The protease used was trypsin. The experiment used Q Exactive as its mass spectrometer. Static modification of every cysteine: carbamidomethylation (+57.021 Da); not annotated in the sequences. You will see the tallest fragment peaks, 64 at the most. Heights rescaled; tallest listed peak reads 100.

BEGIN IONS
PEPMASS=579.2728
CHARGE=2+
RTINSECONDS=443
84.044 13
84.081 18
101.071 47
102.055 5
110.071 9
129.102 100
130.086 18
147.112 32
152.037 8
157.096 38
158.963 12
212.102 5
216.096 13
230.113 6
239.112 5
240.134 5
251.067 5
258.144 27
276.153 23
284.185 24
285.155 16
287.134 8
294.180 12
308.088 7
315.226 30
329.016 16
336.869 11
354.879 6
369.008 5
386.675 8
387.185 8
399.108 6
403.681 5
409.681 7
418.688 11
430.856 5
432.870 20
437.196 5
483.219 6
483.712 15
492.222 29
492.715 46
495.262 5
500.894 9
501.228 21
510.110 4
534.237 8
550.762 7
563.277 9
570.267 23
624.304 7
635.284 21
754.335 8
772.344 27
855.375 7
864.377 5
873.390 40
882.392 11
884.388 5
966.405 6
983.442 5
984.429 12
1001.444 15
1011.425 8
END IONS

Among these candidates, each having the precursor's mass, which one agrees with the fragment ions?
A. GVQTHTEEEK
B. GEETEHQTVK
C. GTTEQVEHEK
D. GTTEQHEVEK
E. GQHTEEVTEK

A, peptide GVQTHTEEEK. Matched b and y ion counts: 16 for A, 3 for B, 5 for C, 5 for D and 5 for E.

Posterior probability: 0.99
Peak annotations:
y1+	147.112
y2+	276.153
y4+	534.237
y5+	635.284
y6+	772.344
y6++	386.675
y7+	873.390
y7++	437.196
y8+	1001.444
y8++	501.228
y9++	550.762
b2+	157.096
b3+	285.155
b6+	624.304
b8+	882.392
b9+	1011.425
y1-NH3+	130.086
y2-H2O+	258.144
y3-H2O+	387.185
y6-H2O+	754.335
y7-H2O+	855.375
y8-H2O+	983.442
y8-NH3+	984.429
y8-H2O++	492.222
y8-NH3++	492.715
b8-H2O+	864.377
a2+	129.102
prec-H2O++	570.267
internal QT-H2O	212.102
internal QT	230.113
internal TH	239.112
immonium E-H2O	84.044
immonium K-NH3	84.081
immonium Q	101.071
immonium E	102.055
immonium H	110.071